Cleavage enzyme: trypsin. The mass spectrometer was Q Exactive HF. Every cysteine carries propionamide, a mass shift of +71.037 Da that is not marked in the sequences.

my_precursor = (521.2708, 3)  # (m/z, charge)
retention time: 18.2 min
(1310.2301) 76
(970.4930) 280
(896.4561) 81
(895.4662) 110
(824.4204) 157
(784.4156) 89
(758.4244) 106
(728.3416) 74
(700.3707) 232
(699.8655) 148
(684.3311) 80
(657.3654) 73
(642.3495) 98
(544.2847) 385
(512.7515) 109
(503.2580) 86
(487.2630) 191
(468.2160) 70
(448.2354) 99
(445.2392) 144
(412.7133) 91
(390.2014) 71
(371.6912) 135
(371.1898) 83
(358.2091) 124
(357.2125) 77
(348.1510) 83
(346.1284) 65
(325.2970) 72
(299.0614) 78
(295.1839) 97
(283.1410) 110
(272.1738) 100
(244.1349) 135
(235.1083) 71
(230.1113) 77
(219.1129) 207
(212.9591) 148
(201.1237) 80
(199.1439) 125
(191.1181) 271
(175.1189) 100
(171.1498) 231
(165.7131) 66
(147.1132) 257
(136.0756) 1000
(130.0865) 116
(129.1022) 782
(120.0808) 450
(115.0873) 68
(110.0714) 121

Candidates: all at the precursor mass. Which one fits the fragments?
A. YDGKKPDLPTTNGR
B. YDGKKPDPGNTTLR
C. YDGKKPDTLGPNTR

Select C (YDGKKPDTLGPNTR). Looking at matched b and y ions, we get 5 for A, 5 for B and 9 for C.

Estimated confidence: 99%
Annotated peaks: 136.0756 is imm. Y | 175.1189 is y1 | 244.1349 is y4^2 | 487.2630 is y4 | 544.2847 is y5 | 642.3495 is y12^2 | 657.3654 is y6 | 699.8655 is y13^2 | 700.3707 is y13^2 iso1 | 758.4244 is y7 | 970.4930 is y9
Likely interfering peptide: FAELHSPNK (2+), giving 147.1132 is y1 | 219.1129 is b2 | 358.2091 is y3 | 445.2392 is y4 | 824.4204 is y7 | 895.4662 is y8